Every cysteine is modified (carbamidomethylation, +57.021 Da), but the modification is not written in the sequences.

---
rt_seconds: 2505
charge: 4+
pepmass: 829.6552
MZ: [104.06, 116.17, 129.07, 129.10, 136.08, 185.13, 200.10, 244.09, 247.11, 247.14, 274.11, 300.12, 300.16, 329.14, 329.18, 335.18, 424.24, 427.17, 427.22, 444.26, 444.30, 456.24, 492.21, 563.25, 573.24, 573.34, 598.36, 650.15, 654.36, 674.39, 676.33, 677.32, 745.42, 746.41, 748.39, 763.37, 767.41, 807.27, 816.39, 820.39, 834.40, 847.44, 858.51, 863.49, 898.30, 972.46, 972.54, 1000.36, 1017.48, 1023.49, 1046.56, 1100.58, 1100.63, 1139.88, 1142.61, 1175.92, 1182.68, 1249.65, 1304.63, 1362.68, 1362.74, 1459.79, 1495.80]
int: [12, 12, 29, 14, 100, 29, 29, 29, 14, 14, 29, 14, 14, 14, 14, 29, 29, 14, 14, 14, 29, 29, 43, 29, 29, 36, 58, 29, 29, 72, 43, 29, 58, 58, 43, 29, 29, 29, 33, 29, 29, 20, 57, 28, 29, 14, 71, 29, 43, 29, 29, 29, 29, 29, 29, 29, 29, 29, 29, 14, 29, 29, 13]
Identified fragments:
mz,ion
444.30,y4
573.34,y5
674.39,y6
745.42,y7
858.51,y8
972.54,y9
200.10,b3
492.21,b5
563.25,b6
676.33,b7
763.37,b8
834.40,b9
1046.56,b11
329.18,y6-NH3^2
816.39,b9-H2O
136.08,imm Y
First choice: GAAYEALSALVTYSANDCMGAVQNIATEAVVR [90%]
Modifications: only the fixed ones; Chemical formula: C141H227N39O49S2; Theoretical neutral mass: 3314.5911 Da; Precursor mass error: +0.2 ppm; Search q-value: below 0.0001; Observed mass: 3314.592 Da

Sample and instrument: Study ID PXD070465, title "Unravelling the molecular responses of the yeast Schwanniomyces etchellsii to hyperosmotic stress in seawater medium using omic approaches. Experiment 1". The sample: organism: Schwanniomyces etchellsii; strain: CECT 11406; material: yeast cells. The enzyme used for digestion was trypsin. The instrument in this experiment was TripleTOF 6600+.